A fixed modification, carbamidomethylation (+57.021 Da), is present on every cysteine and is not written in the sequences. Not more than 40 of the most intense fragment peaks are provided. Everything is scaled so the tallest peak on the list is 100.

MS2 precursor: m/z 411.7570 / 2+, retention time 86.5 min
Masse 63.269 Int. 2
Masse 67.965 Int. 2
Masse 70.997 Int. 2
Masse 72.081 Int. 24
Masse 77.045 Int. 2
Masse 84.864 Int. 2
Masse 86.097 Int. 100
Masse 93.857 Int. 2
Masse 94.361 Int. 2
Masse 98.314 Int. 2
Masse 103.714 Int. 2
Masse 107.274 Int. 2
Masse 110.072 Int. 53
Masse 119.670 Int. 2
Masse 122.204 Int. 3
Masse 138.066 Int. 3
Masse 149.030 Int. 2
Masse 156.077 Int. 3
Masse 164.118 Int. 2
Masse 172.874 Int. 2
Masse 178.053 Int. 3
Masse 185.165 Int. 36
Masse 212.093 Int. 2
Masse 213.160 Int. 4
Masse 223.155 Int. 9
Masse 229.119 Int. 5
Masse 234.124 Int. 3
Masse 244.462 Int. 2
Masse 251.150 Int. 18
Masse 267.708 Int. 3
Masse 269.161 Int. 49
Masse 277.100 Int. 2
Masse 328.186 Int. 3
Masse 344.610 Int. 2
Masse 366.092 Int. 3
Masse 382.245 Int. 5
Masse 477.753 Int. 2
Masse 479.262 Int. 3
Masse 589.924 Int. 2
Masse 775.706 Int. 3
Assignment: LVDLLHL
Reliability: 0.80
Other candidates: none found
Measured neutral mass: 821.499 Da
Labelled peaks: 269.16 (y2), 382.25 (y3), 213.16 (b2), 328.19 (b3), 251.15 (y2-H2O), 185.17 (a2), 229.12 (int(DL)), 479.26 (int(DLLH)), 72.08 (V immonium), 86.10 (L/I immonium), 110.07 (H immonium)

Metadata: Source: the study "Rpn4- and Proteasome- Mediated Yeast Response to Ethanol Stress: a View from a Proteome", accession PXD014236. The sample derives from Saccharomyces cerevisiae. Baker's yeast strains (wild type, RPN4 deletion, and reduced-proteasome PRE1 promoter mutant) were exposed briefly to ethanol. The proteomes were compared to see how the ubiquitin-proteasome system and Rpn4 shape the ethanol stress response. Recorded for this sample: medium: YPD. The proteins were cleaved with trypsin. Acquired on Q Exactive HF.